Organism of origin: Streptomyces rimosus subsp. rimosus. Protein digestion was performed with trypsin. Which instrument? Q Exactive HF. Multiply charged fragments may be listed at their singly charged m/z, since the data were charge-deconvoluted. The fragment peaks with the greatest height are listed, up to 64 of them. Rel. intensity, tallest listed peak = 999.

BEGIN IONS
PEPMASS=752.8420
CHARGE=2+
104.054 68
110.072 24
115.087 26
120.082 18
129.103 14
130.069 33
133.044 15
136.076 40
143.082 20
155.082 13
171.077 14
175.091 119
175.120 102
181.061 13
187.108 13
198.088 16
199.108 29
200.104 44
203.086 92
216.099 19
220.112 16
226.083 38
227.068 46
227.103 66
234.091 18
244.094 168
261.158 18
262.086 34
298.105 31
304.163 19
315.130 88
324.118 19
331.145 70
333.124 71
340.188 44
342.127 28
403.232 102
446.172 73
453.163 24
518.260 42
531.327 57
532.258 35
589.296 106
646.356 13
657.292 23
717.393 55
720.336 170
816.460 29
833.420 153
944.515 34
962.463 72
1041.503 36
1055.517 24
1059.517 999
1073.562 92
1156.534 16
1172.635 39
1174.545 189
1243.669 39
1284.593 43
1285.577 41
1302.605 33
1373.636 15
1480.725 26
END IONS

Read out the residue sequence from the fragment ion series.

From precursor m/z 752.8420 and charge 2+, the neutral mass comes to 1503.669 Da.

The y-ion series, read from the C-terminus, with a start of 19.018 (water plus a proton):
y1 175.120: +156.102 = R
y2 304.163: +129.043 = E
y3 403.232: +99.069 = V
y4 518.260: +115.028 = D
y5 589.296: +71.036 = A
y6 720.336: +131.040 = M
y7 833.420: +113.084 = L/I
y8 962.463: +129.043 = E
y9 1059.517: +97.054 = P
y10 1174.545: +115.028 = D
y11 1302.605: +128.060 = Q
y12 1373.636: +71.031 = A
Interval from the last y ion to the full peptide (MH+): 131.04 = M

With a proton (1.007) as the starting point, the b ladder from the N-terminus reads:
b2 203.086: +202.079 = a gap that may be A + M, or D + S, or T + T (this step gives no order)
b3 331.145: +128.059 = Q
b4 446.172: +115.027 = D

Matched peptide: MAQDPELMADVER. Calculated mass: 1503.670 Da. The mass differences alone cannot distinguish L from I.

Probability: 99%
Fragment ions:
104.054  imm. M
175.091  a2
175.120  y1
199.108  internal-PE-CO
200.104  internal-AQ
203.086  b2
216.099  internal-QD-CO
227.103  internal-PE
244.094  internal-QD
304.163  y2
315.130  internal-AQD
331.145  b3
340.188  internal-PEL
403.232  y3
446.172  b4
518.260  y4
589.296  y5
657.292  internal-PELMAD
720.336  y6
833.420  y7
962.463  y8
1041.503  y9-H2O
1059.517  y9
1156.534  y10-H2O
1174.545  y10
1284.593  y11-H2O
1285.577  y11-NH3
1302.605  y11
1373.636  y12